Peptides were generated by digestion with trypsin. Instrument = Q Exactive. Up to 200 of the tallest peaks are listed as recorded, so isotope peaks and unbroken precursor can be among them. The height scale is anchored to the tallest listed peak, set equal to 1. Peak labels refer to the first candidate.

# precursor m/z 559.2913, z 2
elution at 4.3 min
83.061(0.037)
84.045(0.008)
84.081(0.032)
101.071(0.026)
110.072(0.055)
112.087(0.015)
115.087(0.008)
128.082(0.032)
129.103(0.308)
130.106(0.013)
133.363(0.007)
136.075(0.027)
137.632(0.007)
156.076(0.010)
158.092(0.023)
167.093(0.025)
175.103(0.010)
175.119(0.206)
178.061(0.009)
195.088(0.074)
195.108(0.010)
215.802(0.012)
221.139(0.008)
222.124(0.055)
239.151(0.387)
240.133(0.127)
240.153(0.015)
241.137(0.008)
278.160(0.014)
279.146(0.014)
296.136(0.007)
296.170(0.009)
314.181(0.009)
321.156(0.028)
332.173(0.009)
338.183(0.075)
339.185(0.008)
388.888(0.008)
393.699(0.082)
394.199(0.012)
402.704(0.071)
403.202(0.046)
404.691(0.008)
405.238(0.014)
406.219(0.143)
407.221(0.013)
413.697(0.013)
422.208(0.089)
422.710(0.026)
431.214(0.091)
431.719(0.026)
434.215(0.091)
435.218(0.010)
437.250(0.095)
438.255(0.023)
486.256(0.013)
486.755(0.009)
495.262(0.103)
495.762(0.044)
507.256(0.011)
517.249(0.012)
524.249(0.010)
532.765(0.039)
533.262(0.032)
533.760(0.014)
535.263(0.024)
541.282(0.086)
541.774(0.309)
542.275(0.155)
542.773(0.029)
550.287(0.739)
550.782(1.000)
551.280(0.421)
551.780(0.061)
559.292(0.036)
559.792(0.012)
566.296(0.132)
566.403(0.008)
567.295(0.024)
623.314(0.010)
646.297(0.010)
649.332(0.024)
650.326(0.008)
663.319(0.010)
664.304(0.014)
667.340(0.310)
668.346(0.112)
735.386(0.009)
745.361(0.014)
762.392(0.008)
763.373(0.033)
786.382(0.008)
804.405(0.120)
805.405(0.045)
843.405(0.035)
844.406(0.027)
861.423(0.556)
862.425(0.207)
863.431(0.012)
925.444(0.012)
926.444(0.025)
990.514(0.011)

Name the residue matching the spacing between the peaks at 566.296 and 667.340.
The step is 101.044; threonine (T) has residue mass 101.048 and matches it.

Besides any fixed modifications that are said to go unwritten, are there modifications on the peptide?
No modification to report.

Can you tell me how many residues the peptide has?
The peptide has 9 residues.

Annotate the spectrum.
84.045: imm(E-H2O)
84.081: imm(K-NH3)
101.071: a1
110.072: imm(H)
112.087: imm(R-NH3)
136.075: imm(Y)
158.092: y1-NH3
167.093: GH-CO internal
175.119: y1
195.088: GH internal
239.151: b2-H2O
240.133: b2-NH3
240.153: b2-H2O iso1
241.137: b2-NH3 iso1
296.136: GHT internal
296.170: b3-H2O
314.181: b3
321.156: y2-NH3
338.183: y2
339.185: y2 iso1
393.699: y6-H2O++
394.199: y6-H2O++ iso1
402.704: y6++
403.202: y6++ iso1
422.208: y7-H2O++
422.710: y7-H2O++ iso1
431.214: y7++
431.719: y7++ iso1
434.215: b4-NH3
435.218: b4-NH3 iso1
437.250: y3
438.255: y3 iso1
486.256: y8-H2O++
486.755: y8-H2O++ iso1
495.262: y8++
495.762: y8++ iso1
535.263: b5-NH3
550.287: precursor-H2O++
550.782: precursor-NH3++
551.280: precursor-NH3++ iso1
551.780: precursor-NH3++ iso2
559.292: precursor++
559.792: precursor++ iso1
566.296: y4
567.295: y4 iso1
649.332: y5-H2O
663.319: b6-H2O
664.304: b6-NH3
667.340: y5
668.346: y5 iso1
762.392: b7-H2O
763.373: b7-NH3
804.405: y6
805.405: y6 iso1
843.405: y7-H2O
844.406: y7-H2O iso1
861.423: y7
862.425: y7 iso1
863.431: y7 iso2
926.444: b8-NH3

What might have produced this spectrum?
QKGHTEVYR (confidence 99%)